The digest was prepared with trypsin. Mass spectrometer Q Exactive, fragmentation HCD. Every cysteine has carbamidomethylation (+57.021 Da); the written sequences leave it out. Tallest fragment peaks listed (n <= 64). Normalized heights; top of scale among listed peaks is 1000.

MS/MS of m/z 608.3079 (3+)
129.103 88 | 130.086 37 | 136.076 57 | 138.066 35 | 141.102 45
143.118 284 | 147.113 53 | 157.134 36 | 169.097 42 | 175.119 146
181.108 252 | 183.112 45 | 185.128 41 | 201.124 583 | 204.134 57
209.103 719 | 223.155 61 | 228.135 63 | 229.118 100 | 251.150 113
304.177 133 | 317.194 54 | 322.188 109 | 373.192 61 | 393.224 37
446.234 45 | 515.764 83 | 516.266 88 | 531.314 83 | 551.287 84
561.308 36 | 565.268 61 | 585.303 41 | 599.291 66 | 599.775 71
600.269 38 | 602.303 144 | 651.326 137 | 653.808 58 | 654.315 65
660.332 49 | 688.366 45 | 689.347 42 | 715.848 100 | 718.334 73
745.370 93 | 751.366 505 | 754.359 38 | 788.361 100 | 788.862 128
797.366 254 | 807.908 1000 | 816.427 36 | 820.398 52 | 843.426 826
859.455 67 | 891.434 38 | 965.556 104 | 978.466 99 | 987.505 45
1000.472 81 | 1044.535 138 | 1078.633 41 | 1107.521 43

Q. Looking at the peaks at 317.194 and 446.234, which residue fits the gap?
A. Taking the difference yields 129.040, in agreement with glutamate (E), residue mass 129.043.

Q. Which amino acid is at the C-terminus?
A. It is arginine (R).

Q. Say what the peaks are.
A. 157.134 AI-CO internal | 175.119 y1 | 181.108 a2 | 185.128 AI internal | 209.103 b2 | 304.177 b3-H2O | 317.194 y3 | 322.188 b3 | 393.224 b4 | 446.234 y4 | 551.287 y10^2 | 602.303 precursor-H2O^3 | 651.326 y12^2 | 688.366 y6 | 689.347 b13^2 | 715.848 y13^2 | 751.366 y14^2 | 807.908 y15^2 | 816.427 y8 | 843.426 y16^2

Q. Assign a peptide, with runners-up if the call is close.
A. HAIAEAEREGALEEAAR - confident, 99%

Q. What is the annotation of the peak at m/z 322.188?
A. Peak m/z 322.188 -> b3: the first 3 residues (HAI), charge 1+.

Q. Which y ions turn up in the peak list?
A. y1, y3, y4, y6, y8, y10, y12, y13, y14, y15 and y16.

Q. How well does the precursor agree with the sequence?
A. Calculated m/z: 608.3063; error: +2.7 ppm.

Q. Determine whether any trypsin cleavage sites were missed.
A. Missed cleavage count: 1; located after R8.